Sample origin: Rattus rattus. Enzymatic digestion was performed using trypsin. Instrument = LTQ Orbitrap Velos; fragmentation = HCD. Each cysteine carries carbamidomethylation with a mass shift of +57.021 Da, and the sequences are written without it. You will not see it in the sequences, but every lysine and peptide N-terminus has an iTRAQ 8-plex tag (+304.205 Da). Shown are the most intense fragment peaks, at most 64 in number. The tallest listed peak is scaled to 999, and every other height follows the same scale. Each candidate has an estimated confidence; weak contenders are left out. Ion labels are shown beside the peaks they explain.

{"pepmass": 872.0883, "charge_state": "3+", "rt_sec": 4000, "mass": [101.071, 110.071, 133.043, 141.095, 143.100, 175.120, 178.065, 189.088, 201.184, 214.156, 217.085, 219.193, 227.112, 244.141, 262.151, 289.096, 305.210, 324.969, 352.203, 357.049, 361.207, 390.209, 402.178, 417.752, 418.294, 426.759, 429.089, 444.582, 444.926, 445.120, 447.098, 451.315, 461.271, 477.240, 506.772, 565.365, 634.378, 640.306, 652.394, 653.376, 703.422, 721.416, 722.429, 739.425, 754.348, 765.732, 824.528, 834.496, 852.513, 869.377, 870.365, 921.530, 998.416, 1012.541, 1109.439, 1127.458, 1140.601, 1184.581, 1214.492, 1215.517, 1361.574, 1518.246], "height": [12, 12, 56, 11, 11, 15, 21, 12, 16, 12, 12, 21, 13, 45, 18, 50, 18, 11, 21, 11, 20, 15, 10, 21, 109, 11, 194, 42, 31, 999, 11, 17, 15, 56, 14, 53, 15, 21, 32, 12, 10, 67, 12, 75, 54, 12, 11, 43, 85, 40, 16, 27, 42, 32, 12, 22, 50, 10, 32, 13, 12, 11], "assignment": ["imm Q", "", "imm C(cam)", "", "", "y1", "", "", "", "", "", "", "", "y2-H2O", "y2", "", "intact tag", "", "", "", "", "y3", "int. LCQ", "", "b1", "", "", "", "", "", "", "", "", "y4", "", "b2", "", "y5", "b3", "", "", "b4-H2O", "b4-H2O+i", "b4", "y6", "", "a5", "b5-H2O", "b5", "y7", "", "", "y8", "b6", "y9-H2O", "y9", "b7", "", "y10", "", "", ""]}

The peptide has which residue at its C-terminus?
Arginine [R].

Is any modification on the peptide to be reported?
No modification to report.

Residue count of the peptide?
19 amino acid residues.

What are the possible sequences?
#1 IFSSLCQIFSEEDNYSQSR (99%)

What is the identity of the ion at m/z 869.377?
The identity of the m/z 869.377 peak is y7: the last 7 residues (DNYSQSR), charge 1+.

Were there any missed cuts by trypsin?
Zero.

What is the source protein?
RAB2, member RAS oncogene family-like (Ralgdsl2, A0ABZ3NN63, Rattus norvegicus), residues 380 to 398.

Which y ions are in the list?
y1, y2, y3, y4, y5, y6, y7, y8, y9 and y10.